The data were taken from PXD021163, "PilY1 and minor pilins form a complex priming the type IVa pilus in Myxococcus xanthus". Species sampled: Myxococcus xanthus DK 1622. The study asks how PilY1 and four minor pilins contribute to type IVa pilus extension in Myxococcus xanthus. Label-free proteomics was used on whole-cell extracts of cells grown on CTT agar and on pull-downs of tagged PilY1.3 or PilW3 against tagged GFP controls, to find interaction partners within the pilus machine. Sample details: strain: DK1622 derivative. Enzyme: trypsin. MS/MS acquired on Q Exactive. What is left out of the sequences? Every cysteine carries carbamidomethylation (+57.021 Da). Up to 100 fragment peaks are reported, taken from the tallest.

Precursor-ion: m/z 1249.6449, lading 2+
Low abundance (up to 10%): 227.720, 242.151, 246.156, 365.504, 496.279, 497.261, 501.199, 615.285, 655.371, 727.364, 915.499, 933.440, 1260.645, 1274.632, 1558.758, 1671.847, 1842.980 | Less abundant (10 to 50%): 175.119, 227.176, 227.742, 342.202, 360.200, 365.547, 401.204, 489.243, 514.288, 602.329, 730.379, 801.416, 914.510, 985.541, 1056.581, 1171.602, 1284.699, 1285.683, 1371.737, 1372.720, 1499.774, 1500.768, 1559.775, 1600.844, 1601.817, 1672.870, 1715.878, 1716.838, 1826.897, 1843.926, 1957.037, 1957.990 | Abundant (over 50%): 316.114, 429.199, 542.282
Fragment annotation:
y1 +R: 175.119
y2 +A: 246.156
y3 +N: 360.200
y4 +E: 489.243
y5 +L: 602.329
y6 +Q: 730.379
y7 +A: 801.416
y8 +L: 914.510
y9 +A: 985.541
y10 +A: 1056.581
y11 +D: 1171.602
y12 +L: 1284.699
y13 +S: 1371.737
y15 +GA: 1499.774
y16 +T: 1600.844
y17 +D: 1715.878
y18 +Q: 1843.926
y19 +I: 1957.037
b3 +AED: 316.114
b4 +L: 429.199
b5 +I: 542.282
b6 +I: 655.371
y18-NH3: 1826.897
a4: 401.204
a5: 514.288
int LI: 227.176
int IQ: 242.151
int DLI: 342.202
y15 isotope: 1500.768
Proposed peptide: AEDLIIQDTGASLDAALAQLENAR (confident)
Formula: C105H176N30O40
Error: +3.7 ppm
Explained intensity: 72%
Bond coverage: 20 of 23
From protein: TPR domain protein (MXAN_1948, Q1DAY7)
Residues: 692-715
Observed mass: 2497.275 Da
Order not fixed by the main ion series: A1-D3, G10-A11